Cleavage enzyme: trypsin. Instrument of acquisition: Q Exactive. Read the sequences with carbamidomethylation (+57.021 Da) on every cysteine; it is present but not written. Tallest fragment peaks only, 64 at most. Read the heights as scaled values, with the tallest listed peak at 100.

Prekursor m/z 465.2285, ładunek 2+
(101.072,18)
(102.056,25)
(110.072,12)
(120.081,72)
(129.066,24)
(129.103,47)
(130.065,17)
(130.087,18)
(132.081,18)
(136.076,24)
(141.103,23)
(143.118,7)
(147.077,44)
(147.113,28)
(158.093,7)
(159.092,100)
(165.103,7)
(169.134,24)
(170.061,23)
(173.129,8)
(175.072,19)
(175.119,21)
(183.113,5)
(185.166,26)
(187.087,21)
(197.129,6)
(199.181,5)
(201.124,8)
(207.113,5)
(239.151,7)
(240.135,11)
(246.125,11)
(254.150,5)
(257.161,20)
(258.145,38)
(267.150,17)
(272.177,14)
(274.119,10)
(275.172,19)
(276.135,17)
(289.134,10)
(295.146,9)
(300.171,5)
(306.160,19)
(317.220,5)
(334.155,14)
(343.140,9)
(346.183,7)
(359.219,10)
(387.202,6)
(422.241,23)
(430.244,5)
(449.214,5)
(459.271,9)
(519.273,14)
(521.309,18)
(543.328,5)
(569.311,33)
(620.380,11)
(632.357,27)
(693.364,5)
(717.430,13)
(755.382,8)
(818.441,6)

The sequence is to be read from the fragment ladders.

The 2+ precursor ion, m/z 465.2285, has neutral mass 928.442 Da.

y series | from C-terminus | start H2O + H+ (19.018):
y1 147.113: +128.095 = K
y2 275.172: +128.059 = Q
y3 422.241: +147.069 = F
y4 569.311: +147.070 = F
y5 755.382: +186.071 = W
What is left from the last y ion to MH+: 174.07 = perhaps S + S

Sequence with mass gaps: <174.07>WFFQK.

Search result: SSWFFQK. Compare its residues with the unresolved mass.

The gap of 174.07 is SS, calculated 174.064.
The whole peptide comes to 928.444 Da, against 928.442 measured.

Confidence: 99%
Annotated peaks:
m/z 147.11: y1
m/z 275.17: y2
m/z 422.24: y3
m/z 569.31: y4
m/z 755.38: y5
m/z 175.07: b2
m/z 129.10: y1-H2O
m/z 130.09: y1-NH3
m/z 257.16: y2-H2O
m/z 258.15: y2-NH3
m/z 343.14: b3-H2O
m/z 147.08: a2
m/z 101.07: imm. Q
m/z 120.08: imm. F
m/z 159.09: imm. W